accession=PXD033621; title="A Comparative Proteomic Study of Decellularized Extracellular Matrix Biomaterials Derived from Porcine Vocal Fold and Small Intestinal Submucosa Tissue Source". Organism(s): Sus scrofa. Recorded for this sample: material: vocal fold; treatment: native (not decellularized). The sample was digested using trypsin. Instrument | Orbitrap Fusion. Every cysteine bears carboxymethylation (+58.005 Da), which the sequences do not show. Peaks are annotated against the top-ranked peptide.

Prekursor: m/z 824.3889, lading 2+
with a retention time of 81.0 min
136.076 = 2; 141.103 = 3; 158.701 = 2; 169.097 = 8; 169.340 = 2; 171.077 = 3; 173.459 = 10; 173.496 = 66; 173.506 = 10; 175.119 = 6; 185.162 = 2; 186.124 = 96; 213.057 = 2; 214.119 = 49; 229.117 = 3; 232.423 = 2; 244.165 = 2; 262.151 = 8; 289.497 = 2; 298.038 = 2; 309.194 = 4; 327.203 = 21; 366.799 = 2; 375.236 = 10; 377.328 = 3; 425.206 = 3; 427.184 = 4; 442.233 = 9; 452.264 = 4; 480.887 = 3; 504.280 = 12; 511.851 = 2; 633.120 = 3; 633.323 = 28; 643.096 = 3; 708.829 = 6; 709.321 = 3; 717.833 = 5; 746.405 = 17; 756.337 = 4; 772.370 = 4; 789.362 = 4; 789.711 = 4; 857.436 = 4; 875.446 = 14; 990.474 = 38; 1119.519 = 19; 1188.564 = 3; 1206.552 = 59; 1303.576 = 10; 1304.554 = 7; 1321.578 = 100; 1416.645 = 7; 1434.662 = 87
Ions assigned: 175.119 (y1 +R) | 262.151 (y2 +S) | 375.236 (y3 +L) | 504.280 (y4 +E) | 633.323 (y5 +E) | 746.405 (y6 +I) | 875.446 (y7 +E) | 990.474 (y8 +D) | 1119.519 (y9 +E) | 1206.552 (y10 +S) | 1321.578 (y11 +D) | 1434.662 (y12 +L) | 717.833 (y12²⁺) | 214.119 (b2 +NV) | 327.203 (b3 +L) | 442.233 (b4 +D) | 857.436 (y7-H2O) | 1303.576 (y11-H2O) | 1304.554 (y11-NH3) | 1416.645 (y12-H2O) | 708.829 (y12-H2O²⁺) | 709.321 (y12-NH3²⁺) | 309.194 (b3-H2O) | 425.206 (b4-NH3) | 186.124 (a2) | 229.117 (internal LD)
Likeliest peptide: NVLDSEDEIEELSR (prob. 0.99)
Mods: none | Monoisotopic mass: 1646.7635 Da | Precursor error: -0.2 ppm | Matched intensity: 80% | Cleavages seen: 12 of 13 | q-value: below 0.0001